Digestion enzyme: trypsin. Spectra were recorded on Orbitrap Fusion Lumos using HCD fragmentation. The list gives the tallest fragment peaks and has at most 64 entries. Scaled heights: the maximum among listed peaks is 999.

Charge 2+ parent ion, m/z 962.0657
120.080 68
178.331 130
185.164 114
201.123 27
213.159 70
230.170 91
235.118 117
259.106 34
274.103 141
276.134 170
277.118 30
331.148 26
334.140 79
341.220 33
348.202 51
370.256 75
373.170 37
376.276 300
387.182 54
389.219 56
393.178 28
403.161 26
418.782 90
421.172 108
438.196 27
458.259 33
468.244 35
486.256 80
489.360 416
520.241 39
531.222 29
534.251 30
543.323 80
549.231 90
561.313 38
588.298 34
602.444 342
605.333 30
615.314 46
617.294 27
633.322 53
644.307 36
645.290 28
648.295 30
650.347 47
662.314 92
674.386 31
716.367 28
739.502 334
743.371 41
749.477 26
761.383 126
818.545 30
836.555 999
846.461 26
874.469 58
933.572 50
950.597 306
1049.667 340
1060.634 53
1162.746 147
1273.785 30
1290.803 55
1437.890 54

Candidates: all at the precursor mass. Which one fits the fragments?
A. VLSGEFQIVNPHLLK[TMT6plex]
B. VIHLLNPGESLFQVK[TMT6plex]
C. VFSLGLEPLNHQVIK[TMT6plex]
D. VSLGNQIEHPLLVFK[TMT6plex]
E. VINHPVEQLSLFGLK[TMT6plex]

Option: A; peptide: VLSGEFQIVNPHLLK[TMT6plex].

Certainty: near certain, 99%
Peak assignments:
120.080 → immonium F
185.164 → a2
201.123 → internal LS
213.159 → b2
230.170 → tag ion
235.118 → internal PH
259.106 → internal EF-H2O
274.103 → internal SGE
276.134 → internal FQ
277.118 → internal EF
334.140 → internal GEF
341.220 → internal QIV
348.202 → internal PHL
376.276 → y1
389.219 → internal FQI
421.172 → internal SGEF
458.259 → a5
468.244 → b5-H2O
486.256 → b5
489.360 → y2
602.444 → y3
605.333 → a6
615.314 → b6-H2O
633.322 → b6
739.502 → y4
743.371 → b7-H2O
761.383 → b7
836.555 → y5
874.469 → b8
933.572 → y6-NH3
950.597 → y6
1049.667 → y7
1162.746 → y8
1273.785 → y9-NH3
1290.803 → y9
1437.890 → y10